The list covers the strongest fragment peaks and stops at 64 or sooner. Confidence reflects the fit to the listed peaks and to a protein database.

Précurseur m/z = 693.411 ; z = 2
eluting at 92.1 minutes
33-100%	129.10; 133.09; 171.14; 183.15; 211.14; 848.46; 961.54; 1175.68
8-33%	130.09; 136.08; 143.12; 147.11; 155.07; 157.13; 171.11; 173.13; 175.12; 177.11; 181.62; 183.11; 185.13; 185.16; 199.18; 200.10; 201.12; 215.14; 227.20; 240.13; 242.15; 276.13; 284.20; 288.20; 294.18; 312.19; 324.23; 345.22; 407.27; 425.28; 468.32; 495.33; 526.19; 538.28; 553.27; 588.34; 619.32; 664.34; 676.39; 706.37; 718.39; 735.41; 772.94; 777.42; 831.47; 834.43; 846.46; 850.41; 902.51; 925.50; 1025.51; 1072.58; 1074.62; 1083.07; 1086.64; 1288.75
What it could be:
- PLTILAIFNDLR, 0.99
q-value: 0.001
Observed mass: 1384.807 Da
Residues the ladder does not order: F8-D10
Assignments: y8 at 961.54 | y7 at 848.46 | y10 at 1175.68 | a2 at 183.15 | b2 at 211.14 | y2 at 288.20 | b3 at 312.19 | b3-18 at 294.18 | y9 at 1074.62 | y10(2+) at 588.34 | y6 at 777.42 | y1 at 175.12 | b4 at 425.28 | a3 at 284.20 | y5 at 664.34 | b4-18 at 407.27 | y11 at 1288.75

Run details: The sample originates from Drosophila melanogaster. Sample conditions: material: ovary; genotype: transgenic Zucchini-TurboID; treatment: bait: Zucchini-TurboID; extract: streptavidin-enriched biotinylated peptides. Peptides were generated by digestion with trypsin. These are HCD spectra acquired on Orbitrap Eclipse.